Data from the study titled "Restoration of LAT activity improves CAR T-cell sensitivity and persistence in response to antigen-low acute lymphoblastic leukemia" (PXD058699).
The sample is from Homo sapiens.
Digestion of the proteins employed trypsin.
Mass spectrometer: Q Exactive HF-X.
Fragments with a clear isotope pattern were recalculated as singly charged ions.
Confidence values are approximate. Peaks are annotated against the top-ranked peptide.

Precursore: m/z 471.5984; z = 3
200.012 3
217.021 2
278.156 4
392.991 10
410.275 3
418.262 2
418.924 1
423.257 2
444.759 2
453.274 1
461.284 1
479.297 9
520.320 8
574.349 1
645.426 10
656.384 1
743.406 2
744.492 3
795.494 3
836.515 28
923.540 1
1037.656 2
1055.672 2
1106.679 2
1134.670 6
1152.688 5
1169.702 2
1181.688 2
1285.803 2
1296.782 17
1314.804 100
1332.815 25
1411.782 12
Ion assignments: 278.156 is b2, 410.275 is b3, 453.274 is y8-H3PO4++, 479.297 is b4-H3PO4, 520.320 is y4, 656.384 is int. PGR[Label:13C(6)]PLE, 795.494 is b7-H3PO4, 836.515 is y7, 1037.656 is y9-H3PO4, 1134.670 is b10-H3PO4, 1152.688 is y10-H3PO4
Likeliest peptide: R[Label:13C(6)]DK[Label:2H(4)]S[Phospho]PGR[Label:13C(6)]PLER[Label:13C(6)] [99%]
Formula: C36[13C]18H92[2H]4N21O20P
Theoretical neutral mass: 1411.7733 Da
Matched intensity: 26%
Cleavages seen: 4 of 10
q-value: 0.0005
Source protein: Citron Rho-interacting kinase (CIT, O14578)
Species: Homo sapiens
Order not shown by the fragments: R1-D2, P5-R7, P8-R11